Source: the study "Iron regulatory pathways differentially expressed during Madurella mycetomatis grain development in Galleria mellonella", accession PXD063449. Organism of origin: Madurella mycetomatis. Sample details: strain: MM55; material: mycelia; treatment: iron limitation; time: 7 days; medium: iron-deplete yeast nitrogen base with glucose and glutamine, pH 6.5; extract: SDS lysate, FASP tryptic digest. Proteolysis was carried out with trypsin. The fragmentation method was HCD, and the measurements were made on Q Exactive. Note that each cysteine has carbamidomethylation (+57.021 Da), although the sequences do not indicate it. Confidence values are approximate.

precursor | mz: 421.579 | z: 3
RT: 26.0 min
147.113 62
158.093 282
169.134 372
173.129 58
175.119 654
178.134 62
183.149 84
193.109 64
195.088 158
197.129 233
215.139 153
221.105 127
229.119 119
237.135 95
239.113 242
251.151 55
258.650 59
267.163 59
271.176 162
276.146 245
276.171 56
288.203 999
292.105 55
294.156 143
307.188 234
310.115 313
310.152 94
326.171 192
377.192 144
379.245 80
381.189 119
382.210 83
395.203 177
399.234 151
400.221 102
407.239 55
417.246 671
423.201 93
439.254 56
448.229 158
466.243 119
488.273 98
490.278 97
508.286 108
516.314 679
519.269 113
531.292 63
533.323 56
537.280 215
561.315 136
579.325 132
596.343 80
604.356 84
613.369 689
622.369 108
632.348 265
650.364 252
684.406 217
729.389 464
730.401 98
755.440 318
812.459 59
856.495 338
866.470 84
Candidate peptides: {"IGVHTAAPVEIR": "almost certain, 99%"}
Formula: C56H95N17O16
Theoretical neutral mass: 1261.7143 Da
Cleavages seen: 8 of 11
Protein: Importin subunit beta-5 (MMYC01_201569, A0A175WBV6)
Protein positions: 43-54
Protein's organism: Madurella mycetomatis
Residues whose order the peaks leave open: I1-H4
Annotated peaks:
158.093: y1-NH3
169.134: int(PV-CO)
175.119: y1
197.129: int(PV)
221.105: int(HT-H2O)
229.119: int(VE)
237.135: int(VH)
239.113: int(HT)
271.176: y2-NH3
288.203: y2
294.156: int(GVH)
307.188: y5++
310.152: int(HTA)
326.171: int(PVE)
379.245: a4
381.189: int(HTAA)
395.203: int(GVHT)
399.234: y3-H2O
400.221: y3-NH3
407.239: b4
417.246: y3
439.254: int(PVEI)
490.278: b5-H2O
508.286: b5
516.314: y4
561.315: b6-H2O
579.325: b6
596.343: y5-NH3
613.369: y5
622.369: a7
632.348: b7-H2O
650.364: b7
684.406: y6
755.440: y7
856.495: y8